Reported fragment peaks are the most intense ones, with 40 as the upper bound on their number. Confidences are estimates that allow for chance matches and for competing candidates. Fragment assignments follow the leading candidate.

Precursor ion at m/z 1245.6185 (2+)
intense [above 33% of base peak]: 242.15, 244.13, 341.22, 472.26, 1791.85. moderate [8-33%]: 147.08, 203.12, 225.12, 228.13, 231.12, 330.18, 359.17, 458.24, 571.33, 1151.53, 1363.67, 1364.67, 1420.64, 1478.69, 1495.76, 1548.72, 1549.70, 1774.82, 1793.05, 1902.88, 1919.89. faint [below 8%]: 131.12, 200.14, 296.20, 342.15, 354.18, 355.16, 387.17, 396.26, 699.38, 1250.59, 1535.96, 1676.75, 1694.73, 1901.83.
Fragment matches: 147.08 [y1], 200.14 [int. QV-CO], 203.12 [int. VM-CO], 225.12 [b2-NH3], 228.13 [int. QV], 231.12 [int. VM], 242.15 [b2], 244.13 [y2], 330.18 [int. VMV], 341.22 [b3], 354.18 [y3-H2O], 355.16 [y3-NH3], 359.17 [int. QVM], 458.24 [int. QVMV], 472.26 [b4], 571.33 [b5], 699.38 [b6], 1151.53 [y10], 1250.59 [y11], 1774.82 [y16-NH3], 1791.85 [y16], 1902.88 [y17-NH3], 1919.89 [y17]
Proposed peptide: IQVMVQPSEDIVRPENGPEQPQ
Reliability: 90%
Theoretical neutral mass: 2489.2220 Da
Error: +0.2 ppm
Intensity explained: 82%
Backbone bonds with an ion: 9 of 21
Protein: Sodium- and chloride-dependent GABA transporter 1 (SLC6A1, P30531)
Order not fixed by the main ion series: I1-Q2, P7-I11, R13-Q20

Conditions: Organism: Homo sapiens. Sample conditions: clinical group: histologically normal; time: adult; material: retina; extract: basic reversed-phase peptide fractionation; method: basic reversed-phase fractionation, LTQ Orbitrap Elite; fraction: 06. Precursor fragmentation: HCD.